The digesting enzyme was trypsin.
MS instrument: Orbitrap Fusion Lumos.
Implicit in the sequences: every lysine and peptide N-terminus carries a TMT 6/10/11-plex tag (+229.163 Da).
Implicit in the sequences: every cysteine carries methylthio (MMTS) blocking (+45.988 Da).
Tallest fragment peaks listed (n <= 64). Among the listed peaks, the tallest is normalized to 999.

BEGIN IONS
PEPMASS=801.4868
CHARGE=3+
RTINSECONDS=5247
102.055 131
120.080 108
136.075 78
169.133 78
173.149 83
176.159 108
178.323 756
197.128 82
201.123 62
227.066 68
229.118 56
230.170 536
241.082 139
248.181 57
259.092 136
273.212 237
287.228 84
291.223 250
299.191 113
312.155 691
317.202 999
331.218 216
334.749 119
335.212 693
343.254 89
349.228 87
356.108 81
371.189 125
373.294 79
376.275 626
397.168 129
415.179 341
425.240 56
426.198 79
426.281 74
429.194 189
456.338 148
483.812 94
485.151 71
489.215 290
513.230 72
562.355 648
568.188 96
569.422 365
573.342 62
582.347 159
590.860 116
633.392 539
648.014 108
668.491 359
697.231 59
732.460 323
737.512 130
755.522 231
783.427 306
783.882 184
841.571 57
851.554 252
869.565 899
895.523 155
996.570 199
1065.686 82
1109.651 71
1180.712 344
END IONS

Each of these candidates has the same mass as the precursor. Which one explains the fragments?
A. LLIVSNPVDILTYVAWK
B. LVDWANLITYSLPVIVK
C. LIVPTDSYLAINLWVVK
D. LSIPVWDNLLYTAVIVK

Answer: A

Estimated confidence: 0.99
Matched peaks: 317.20: y3++, 869.57: b6, 312.16: PVD internal, 562.36: y2, 376.28: y1, 633.39: y3, 230.17: intact tag, 569.42: b3, 668.49: b4, 1180.71: b9, 732.46: y4, 851.55: b6-H2O, 755.52: b5, 996.57: y6, 895.52: y5, 456.34: b2, 737.51: b5-H2O, 343.25: b1, 1065.69: b8, 197.13: PV internal, 426.20: NPVD internal, 136.08: immonium Y, 169.13: PV-CO internal, 1109.65: y7, 201.12: DI-CO internal, 841.57: a6, 425.24: PVDI internal, 229.12: DI internal